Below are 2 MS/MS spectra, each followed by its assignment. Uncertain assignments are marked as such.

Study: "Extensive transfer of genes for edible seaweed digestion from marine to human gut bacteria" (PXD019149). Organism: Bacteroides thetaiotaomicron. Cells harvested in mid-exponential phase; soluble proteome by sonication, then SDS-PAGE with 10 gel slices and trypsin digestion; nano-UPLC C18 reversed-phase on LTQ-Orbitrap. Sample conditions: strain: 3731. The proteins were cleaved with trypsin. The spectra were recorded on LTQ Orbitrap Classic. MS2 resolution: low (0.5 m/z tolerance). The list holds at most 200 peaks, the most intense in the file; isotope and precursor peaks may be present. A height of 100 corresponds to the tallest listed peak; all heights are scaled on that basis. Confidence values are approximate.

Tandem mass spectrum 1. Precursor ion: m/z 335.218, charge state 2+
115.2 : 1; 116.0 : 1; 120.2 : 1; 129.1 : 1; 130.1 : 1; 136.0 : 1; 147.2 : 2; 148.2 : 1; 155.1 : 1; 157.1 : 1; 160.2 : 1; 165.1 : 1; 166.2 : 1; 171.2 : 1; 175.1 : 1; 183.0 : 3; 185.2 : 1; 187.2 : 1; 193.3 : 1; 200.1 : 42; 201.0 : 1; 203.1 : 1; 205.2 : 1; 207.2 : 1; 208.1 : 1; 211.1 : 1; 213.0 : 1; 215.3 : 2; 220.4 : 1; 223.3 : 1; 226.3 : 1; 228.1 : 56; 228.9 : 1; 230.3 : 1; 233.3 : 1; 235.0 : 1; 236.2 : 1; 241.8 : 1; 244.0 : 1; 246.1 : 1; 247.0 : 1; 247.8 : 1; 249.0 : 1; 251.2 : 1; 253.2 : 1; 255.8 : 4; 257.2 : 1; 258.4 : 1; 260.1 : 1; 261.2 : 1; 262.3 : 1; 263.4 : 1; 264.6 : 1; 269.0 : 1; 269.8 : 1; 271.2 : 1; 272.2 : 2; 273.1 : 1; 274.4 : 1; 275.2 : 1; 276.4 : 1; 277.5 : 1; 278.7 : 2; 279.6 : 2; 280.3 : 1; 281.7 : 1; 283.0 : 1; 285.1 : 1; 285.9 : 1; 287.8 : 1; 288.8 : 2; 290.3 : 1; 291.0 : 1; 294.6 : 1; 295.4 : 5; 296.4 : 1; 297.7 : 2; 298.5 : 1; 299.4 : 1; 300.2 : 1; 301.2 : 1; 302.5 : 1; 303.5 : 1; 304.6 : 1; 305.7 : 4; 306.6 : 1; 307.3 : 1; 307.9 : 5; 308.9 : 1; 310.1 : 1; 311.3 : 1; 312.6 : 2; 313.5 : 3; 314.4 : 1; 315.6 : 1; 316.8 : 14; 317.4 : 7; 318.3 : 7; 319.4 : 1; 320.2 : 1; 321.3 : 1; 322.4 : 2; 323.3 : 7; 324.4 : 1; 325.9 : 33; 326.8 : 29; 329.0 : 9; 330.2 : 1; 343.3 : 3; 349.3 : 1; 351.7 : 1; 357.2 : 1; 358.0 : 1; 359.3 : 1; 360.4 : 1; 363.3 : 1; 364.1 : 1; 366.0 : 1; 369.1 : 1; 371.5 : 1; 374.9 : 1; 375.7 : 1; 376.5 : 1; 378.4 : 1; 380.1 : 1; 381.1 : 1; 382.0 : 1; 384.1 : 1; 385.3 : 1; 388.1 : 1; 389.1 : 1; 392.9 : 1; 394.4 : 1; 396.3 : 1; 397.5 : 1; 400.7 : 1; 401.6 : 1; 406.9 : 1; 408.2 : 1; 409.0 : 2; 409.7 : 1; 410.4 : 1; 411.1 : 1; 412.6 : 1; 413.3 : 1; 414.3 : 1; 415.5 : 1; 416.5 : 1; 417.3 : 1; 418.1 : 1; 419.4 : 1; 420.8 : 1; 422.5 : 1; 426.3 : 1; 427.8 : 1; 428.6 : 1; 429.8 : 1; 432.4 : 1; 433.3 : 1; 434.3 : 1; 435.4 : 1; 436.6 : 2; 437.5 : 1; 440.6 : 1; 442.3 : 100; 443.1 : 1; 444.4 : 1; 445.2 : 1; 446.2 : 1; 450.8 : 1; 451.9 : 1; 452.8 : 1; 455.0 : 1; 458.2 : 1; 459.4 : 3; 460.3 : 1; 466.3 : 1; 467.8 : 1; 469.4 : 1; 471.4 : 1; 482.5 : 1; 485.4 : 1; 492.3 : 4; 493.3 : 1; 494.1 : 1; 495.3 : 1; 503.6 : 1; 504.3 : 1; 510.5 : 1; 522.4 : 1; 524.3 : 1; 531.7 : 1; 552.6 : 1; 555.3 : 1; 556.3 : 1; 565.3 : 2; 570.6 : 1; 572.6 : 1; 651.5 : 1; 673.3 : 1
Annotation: nothing assigned
Match: no confident match
Measured neutral mass: 668.421 Da

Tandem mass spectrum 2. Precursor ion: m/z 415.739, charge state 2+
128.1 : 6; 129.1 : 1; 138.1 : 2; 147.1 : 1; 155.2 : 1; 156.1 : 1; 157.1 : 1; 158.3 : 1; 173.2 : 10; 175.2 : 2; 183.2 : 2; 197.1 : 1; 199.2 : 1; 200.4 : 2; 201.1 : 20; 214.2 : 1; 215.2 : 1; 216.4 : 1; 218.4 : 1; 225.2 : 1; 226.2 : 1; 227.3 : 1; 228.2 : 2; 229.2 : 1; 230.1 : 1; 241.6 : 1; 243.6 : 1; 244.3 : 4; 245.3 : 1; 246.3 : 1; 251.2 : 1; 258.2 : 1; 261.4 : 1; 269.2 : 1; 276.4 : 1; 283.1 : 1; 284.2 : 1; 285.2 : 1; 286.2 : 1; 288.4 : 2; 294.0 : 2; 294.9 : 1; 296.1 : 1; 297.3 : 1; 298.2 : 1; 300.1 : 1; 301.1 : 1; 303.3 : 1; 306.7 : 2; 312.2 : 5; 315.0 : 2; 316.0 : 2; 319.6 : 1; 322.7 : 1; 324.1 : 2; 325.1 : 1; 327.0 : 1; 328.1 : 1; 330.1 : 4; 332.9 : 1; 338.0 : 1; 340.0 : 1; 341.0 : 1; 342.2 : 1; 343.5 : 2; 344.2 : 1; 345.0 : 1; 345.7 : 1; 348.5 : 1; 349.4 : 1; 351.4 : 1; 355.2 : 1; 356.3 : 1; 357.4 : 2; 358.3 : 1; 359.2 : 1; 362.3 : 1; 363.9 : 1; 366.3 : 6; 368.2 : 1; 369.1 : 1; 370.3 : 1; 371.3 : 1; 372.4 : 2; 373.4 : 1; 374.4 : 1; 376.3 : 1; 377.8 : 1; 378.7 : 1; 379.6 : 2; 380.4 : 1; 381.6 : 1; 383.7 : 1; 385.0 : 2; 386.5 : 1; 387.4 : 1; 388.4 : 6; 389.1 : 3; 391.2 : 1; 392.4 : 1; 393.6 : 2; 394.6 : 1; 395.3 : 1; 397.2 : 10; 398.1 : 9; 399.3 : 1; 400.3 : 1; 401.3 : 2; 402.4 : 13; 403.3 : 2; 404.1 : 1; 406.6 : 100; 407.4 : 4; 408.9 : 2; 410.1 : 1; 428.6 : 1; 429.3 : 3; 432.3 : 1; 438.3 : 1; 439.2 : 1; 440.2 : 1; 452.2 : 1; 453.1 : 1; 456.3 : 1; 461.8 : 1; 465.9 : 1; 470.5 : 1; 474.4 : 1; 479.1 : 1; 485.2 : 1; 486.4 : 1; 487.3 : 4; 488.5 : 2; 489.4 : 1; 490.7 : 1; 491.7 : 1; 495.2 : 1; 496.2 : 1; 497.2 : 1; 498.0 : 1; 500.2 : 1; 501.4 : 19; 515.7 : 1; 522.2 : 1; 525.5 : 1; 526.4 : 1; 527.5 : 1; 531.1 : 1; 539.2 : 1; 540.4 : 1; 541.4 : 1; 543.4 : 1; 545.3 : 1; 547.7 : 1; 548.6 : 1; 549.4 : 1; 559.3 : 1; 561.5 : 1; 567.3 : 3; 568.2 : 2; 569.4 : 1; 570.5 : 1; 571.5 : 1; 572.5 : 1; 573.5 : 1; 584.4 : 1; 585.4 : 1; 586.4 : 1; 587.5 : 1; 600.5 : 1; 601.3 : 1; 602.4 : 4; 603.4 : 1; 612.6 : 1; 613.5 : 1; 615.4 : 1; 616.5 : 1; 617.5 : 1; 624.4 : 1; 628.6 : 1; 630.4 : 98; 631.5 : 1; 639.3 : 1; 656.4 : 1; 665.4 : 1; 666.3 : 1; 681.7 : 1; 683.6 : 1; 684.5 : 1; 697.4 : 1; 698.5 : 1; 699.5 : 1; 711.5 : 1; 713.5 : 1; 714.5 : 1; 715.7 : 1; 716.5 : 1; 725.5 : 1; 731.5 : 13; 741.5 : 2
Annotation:
173.2 a2
175.2 y1
183.2 b2-18
201.1 b2
288.4 y2
366.3 y6^2+
402.4 y3
403.3 y3 isotope
406.6 p-18^2+
429.3 b4
630.4 y5
631.5 y5 isotope
731.5 y6
Match: VTIDNIR, probability 75%
Measured neutral mass: 829.463 Da